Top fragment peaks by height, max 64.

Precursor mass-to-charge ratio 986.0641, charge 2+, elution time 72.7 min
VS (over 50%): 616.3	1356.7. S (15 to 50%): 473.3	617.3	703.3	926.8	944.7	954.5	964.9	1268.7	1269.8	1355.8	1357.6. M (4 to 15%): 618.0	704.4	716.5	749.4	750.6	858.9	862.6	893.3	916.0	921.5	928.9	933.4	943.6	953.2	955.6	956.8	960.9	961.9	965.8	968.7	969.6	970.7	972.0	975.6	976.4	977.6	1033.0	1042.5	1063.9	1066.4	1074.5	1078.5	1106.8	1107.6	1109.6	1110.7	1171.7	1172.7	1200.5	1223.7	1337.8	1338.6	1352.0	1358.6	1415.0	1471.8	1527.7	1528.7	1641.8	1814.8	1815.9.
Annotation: {"749.4": "y_7", "862.6": "y_8", "975.6": "y_9", "1074.5": "y_10", "1171.7": "y_11", "1268.7": "y_12", "1355.8": "y_13", "1527.7": "y_15", "616.3": "b_4", "703.3": "b_5", "1109.6": "b_9", "1337.8": "y_13-H2O", "473.3": "a_3", "617.3": "b_4 M+1", "704.4": "b_5 M+1"}
Best match: [TMT6plex]-TIGDSPPVLLGGPVYTR
Reliability: very strong
Modified residues: a TMT 6/10/11-plex tag on the N-terminus
Theoretical neutral mass: 1970.1040 Da
Matched intensity: 29%
Species: Mus musculus
Neutral mass: 1970.114 Da
Order taken from the database: T1-I2, G3-D4, G11-R17

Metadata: The sample derives from Mus musculus. Proteins were proteolysed with trypsin. How were the spectra acquired? On LTQ Orbitrap Velos, using CID. Fragments were measured at unit resolution, so match them within 0.5 m/z.